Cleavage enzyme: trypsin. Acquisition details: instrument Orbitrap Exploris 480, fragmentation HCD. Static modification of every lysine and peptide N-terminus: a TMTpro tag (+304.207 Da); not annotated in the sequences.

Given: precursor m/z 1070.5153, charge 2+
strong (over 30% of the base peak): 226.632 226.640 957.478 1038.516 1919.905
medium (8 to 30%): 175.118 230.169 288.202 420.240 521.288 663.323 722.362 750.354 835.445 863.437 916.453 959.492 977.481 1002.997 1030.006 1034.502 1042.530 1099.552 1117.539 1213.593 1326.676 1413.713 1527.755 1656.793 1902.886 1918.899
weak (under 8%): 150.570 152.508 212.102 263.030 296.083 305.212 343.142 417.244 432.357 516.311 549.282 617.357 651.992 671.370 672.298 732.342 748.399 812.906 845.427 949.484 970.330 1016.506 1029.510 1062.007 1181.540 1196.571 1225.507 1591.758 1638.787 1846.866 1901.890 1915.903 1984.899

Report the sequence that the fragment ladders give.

Precursor m/z 1070.5153, charge 2+, neutral mass 2139.016 Da.

From the C-terminus, the y series, with water plus one proton (19.018) as its origin:
y1 175.118: +156.100 = R
y2 288.202: +113.084 = L/I
y3 417.244: +129.042 = E
y4 516.311: +99.067 = V
y5 617.357: +101.046 = T
y6 748.399: +131.042 = M
y8 959.492: +211.093 = a gap that may be N + P (this step gives no order)
y(n) 1591.758: +632.266 = an unresolved gap
Gap from the last y ion to MH+: 548.27 = a gap that may be D + E, after taking off the terminal +304.21 (this step gives no order)

From the N-terminus, the b series, with one proton (1.007) as its origin:
b1 420.240: +419.233 = D with the terminal +304.21
b2 549.282: +129.042 = E
b3 663.323: +114.041 = N
b4 750.354: +87.031 = S
b5 863.437: +113.083 = L/I
b6 977.481: +114.044 = N
b7 1034.502: +57.021 = G
b8 1181.540: +147.038 = M(+15.99)

These steps get as far as DENSLNGM[Oxidation]<211.093>MTVELR, leaving the gaps open. Each L may be isoleucine.

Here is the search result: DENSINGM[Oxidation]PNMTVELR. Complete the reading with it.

211.093 Da is PN, whose residues add up to 211.096.
Its calculated mass is 2139.026 Da, and the precursor gives 2139.016.

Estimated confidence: 0.99
Fragment matches: {"175.118": "y1", "288.202": "y2", "305.212": "cleaved tag", "343.142": "PNM internal", "417.244": "y3", "420.240": "b1", "516.311": "y4", "521.288": "a2", "549.282": "b2", "617.357": "y5", "663.323": "b3", "672.298": "PNMTVE internal", "722.362": "a4", "732.342": "b4-H2O", "748.399": "y6", "750.354": "b4", "835.445": "a5", "845.427": "b5-H2O", "863.437": "b5", "949.484": "a6", "959.492": "y8", "977.481": "b6", "1034.502": "b7", "1038.516": "prec-CH4SO^2", "1042.530": "y9-CH4SO", "1062.007": "prec-NH3^2", "1099.552": "y10-CH4SO", "1117.539": "b8-CH4SO", "1181.540": "b8", "1213.593": "y11-CH4SO", "1326.676": "y12-CH4SO", "1413.713": "y13-CH4SO", "1527.755": "y14-CH4SO", "1591.758": "y14", "1656.793": "y15-CH4SO", "1901.890": "b15-CH4SO", "1902.886": "b15-CH4SO M+1"}